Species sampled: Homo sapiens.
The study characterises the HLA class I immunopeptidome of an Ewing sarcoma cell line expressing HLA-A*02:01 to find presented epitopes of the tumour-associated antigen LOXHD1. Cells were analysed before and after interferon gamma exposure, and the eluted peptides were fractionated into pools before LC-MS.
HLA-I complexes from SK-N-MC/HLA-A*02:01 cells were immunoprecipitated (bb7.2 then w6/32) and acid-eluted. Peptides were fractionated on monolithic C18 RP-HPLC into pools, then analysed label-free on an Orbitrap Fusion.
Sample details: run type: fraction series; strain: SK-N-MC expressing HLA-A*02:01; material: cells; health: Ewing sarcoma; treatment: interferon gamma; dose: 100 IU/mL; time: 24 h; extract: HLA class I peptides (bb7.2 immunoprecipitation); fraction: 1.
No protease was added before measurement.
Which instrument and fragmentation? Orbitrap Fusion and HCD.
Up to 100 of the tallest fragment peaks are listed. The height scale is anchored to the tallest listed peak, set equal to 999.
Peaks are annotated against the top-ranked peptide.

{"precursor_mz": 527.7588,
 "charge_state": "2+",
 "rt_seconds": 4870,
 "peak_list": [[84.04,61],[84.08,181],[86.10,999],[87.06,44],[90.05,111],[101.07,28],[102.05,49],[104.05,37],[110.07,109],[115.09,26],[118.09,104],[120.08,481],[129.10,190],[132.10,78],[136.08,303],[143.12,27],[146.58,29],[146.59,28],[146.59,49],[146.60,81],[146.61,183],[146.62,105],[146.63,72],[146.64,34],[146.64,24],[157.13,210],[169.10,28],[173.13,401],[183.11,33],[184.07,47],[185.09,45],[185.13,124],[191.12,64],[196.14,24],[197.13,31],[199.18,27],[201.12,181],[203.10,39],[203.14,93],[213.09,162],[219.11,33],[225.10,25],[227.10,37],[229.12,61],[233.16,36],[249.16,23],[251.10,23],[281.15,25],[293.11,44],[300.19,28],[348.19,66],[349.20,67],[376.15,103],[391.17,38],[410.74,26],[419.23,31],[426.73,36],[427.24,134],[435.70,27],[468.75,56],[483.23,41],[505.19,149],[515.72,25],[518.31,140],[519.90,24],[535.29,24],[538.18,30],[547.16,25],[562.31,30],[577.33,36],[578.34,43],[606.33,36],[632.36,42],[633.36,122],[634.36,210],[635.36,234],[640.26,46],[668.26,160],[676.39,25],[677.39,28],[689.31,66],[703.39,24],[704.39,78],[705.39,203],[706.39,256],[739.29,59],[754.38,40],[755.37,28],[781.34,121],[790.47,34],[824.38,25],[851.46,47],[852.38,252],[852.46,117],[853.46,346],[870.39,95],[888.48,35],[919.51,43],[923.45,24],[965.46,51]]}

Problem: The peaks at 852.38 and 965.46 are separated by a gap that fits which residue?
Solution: The separation is 113.08, consistent with leucine or isoleucine (L/I) at residue mass 113.08.

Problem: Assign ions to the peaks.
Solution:
mz,ion
90.05,y1+
203.14,y2+
870.39,y7+
185.13,b2+
689.31,b6+
852.38,b7+
965.46,b8+
348.19,y3-H2O+
157.13,a2+
824.38,a7+
376.15,internal PDY
505.19,internal PDYE
668.26,internal PDYEY
781.34,internal PDYEYL
84.04,Imm-E-H2O
86.10,Imm-L/I
102.05,Imm-E
136.08,Imm-Y

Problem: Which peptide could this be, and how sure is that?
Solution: ALPDYEYLA - high

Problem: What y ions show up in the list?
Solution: y1, y2 and y7.

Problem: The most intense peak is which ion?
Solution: m/z 86.10 is Imm-L/I: the immonium ion of leucine or isoleucine.

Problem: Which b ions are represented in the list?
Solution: b2, b6, b7 and b8.